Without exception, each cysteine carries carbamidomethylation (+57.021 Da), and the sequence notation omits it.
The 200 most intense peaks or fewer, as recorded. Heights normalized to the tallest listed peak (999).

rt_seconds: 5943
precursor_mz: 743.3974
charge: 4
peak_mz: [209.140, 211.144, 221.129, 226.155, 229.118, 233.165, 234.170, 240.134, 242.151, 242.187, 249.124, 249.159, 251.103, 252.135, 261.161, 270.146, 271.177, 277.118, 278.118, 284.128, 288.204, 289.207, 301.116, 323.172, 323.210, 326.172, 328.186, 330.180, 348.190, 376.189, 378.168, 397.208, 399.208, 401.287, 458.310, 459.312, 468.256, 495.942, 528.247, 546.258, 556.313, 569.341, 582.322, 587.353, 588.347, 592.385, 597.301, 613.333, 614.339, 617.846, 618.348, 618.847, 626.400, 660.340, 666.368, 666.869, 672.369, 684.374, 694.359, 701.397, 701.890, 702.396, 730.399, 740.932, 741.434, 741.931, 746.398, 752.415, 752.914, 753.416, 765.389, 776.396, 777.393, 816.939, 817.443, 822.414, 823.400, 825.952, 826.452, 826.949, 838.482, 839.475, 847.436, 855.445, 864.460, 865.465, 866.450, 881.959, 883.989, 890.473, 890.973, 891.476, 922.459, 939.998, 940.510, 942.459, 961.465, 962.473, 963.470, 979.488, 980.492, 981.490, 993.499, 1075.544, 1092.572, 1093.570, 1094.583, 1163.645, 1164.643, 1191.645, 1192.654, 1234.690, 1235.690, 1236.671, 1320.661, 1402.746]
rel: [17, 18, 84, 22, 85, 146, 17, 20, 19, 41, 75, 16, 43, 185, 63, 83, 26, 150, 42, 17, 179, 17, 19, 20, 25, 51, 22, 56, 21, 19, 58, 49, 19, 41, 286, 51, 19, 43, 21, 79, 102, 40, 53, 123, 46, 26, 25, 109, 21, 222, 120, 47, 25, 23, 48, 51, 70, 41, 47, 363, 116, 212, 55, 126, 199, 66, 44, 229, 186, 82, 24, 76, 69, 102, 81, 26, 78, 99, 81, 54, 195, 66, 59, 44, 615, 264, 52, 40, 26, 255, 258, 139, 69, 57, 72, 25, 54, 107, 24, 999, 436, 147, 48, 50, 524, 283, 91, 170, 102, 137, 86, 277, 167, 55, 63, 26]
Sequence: IKEVRPDPLDAPATFEVLDYNEGILR (99%)
Modified residues: none | Chemical formula: C134H212N34O42 | Explained intensity: 80% | Protein match: Rhoptry neck protein RON3 (BN1205_064400, V4YW47) | Residues: 814-839 | Species: Toxoplasma gondii
Ions assigned: y2 at 288.204; y3 at 401.287; y4 at 458.310; y5 at 587.353; y6 at 701.397; y7 at 864.460; y8 at 979.488; y9 at 1092.572; y10 at 1191.645; b2 at 242.187; b5 at 626.400; b7 at 838.482; b10 at 1163.645; b10 2+ at 582.322; b11 at 1234.690; b11 2+ at 617.846; b12 2+ at 666.368; b13 2+ at 701.890; b14 2+ at 752.415; b15 2+ at 825.952; b16 2+ at 890.473; b17 2+ at 939.998; y2-NH3 at 271.177; y5-H2O at 569.341; y6-NH3 at 684.374; y7-NH3 at 847.436; y8-H2O at 961.465; y9-NH3 at 1075.544; y13-NH3 2+ at 776.396; b15-H2O 2+ at 816.939; b16-NH3 2+ at 881.959; int PL at 211.144; int TF-CO at 221.129; int EV at 229.118; int APA at 240.134; int TF at 249.124; int PAT-H2O at 252.135; int PAT at 270.146; int FE at 277.118; int NEG at 301.116; int DPL at 326.172; int VLD at 328.186; int FEV at 376.189; int TFE at 378.168; int PLDA at 397.208; int VRPD at 468.256; int PATFE at 546.258; y2 iso1 at 289.207; y4 iso1 at 459.312; b11 2+ iso1 at 618.348; b11 2+ iso2 at 618.847; b12 2+ iso1 at 666.869; y6 iso1 at 702.396; b14 2+ iso1 at 752.914; b14 2+ iso2 at 753.416; b15-H2O 2+ iso1 at 817.443; b15 2+ iso1 at 826.452; b15 2+ iso2 at 826.949; y7 iso1 at 865.465; b16 2+ iso1 at 890.973; b16 2+ iso2 at 891.476; y8 iso1 at 980.492; y8 iso2 at 981.490; y9 iso1 at 1093.570; y9 iso2 at 1094.583; b10 iso1 at 1164.643; y10 iso1 at 1192.654; b11 iso1 at 1235.690

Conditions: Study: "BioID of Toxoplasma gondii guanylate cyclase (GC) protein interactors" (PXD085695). The sample is from Toxoplasma gondii RH. Tachyzoites grown in HFF with 160 µM biotin for 18 h, lysed in RIPA; streptavidin magnetic bead capture, stringent washes, on-bead trypsin digestion; nanoLC-MS/MS on CSH C18 (2 h gradient), Q Exactive HF. Conditions of this sample: strain: RH; material: tachyzoites (purified from human foreskin fibroblasts); treatment: biotin 160 µM; time: 18 h; medium: D10 medium on human foreskin fibroblasts; extract: streptavidin pull-down of biotinylated proteins, on-bead trypsin digest. Enzyme used for proteolysis: trypsin.